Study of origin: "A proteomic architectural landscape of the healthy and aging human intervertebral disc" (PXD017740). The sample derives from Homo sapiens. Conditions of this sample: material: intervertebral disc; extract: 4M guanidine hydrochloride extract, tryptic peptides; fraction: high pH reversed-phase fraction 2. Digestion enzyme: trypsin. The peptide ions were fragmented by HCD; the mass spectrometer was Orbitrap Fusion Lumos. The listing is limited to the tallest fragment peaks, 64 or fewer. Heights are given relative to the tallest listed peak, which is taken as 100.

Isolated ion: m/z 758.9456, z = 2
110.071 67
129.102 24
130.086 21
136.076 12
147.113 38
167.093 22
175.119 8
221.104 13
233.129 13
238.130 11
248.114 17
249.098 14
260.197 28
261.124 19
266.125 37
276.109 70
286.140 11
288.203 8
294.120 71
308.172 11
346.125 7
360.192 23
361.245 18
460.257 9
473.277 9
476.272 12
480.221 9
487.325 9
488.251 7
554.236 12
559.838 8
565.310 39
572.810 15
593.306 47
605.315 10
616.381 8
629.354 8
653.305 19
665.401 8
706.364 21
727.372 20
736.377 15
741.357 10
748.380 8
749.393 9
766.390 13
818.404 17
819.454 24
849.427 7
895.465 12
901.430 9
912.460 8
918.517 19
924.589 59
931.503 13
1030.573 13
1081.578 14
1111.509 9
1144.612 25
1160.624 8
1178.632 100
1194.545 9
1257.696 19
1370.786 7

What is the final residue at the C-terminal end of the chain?
K, that is, lysine.

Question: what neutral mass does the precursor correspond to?
Applying (m/z − 1.00728) × 2 yields 1515.877 Da.

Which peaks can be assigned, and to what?
H immonium 110.071
y1-H2O 129.102
y1-NH3 130.086
y1 147.113
y2 260.197
b3 286.140
int(GDLH(cam)) 480.221
y4 487.325
y9++ 559.838
a5 565.310
b10++ 572.810
b5 593.306
y10++ 616.381
b11++ 629.354
int(PQIVNL) 665.401
y8 924.589
b8 931.503
b9 1030.573
b10 1144.612
b11 1257.696
b12 1370.786

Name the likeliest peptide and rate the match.
IGDLH(cam)PQIVNLLK, 90%

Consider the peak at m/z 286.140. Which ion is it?
m/z 286.140: b3, the first 3 residues (IGD), charge 1+.